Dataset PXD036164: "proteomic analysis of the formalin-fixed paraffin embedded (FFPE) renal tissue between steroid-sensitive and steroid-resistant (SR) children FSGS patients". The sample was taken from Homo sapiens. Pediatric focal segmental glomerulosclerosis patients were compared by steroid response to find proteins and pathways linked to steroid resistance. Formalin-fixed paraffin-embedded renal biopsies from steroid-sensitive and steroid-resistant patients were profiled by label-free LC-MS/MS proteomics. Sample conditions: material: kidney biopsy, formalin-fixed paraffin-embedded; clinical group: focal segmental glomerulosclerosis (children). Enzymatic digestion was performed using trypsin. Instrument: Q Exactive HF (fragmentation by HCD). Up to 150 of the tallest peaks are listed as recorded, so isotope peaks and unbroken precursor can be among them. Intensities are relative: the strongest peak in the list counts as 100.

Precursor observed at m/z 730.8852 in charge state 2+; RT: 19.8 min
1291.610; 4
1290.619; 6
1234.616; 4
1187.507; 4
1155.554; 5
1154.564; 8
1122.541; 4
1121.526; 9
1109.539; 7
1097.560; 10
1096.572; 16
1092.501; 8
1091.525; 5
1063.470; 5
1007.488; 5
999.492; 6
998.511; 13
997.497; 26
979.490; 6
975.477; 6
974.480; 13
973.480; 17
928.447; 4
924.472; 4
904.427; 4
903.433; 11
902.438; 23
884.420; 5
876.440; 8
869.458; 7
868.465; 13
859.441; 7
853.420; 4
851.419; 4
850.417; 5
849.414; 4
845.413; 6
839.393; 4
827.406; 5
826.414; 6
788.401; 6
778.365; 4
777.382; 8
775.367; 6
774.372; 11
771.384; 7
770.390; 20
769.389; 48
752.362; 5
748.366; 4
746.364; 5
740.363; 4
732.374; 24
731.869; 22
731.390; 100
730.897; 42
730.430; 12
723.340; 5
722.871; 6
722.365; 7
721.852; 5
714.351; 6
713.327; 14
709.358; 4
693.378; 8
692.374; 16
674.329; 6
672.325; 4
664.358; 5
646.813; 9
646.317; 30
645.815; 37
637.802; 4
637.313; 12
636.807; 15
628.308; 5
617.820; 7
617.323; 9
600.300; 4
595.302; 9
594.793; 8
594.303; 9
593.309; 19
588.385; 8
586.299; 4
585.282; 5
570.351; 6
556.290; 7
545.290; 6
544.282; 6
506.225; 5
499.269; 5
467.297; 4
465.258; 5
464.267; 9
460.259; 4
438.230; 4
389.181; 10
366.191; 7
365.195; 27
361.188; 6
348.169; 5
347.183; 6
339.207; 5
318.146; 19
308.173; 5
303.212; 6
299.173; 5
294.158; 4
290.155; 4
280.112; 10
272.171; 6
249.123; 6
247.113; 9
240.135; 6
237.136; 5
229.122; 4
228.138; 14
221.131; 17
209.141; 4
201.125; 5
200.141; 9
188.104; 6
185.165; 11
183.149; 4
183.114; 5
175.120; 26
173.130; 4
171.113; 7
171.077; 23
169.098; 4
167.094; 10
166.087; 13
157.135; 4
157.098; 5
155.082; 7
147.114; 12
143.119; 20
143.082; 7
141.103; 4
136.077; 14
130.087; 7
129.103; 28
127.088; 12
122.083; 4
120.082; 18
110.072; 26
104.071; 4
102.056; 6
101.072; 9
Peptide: [Carbamidomethyl]-GIHVEVPPAEAER (confidence 35%); or GIH[Carbamidomethyl]VEVPPAEAER (confidence 30%); or none of these (confidence 35%)
The site of the modification is ambiguous.
Assigned peaks under the best match: {"175.120": "y1", "672.325": "y6", "769.389": "y7", "868.465": "y8", "997.497": "y9", "1096.572": "y10", "617.323": "y11(2+)", "228.138": "b2", "365.195": "b3", "464.267": "b4", "593.309": "b5", "692.374": "b6", "752.362": "y7-17", "979.490": "y9-18", "347.183": "b3-18", "200.141": "a2", "722.365": "p-17(2+)", "102.056": "imm(E)", "110.072": "imm(H)", "617.820": "y11(2+) M+1", "693.378": "b6 M+1", "722.871": "p-17(2+) M+1", "770.390": "y7 M+1"}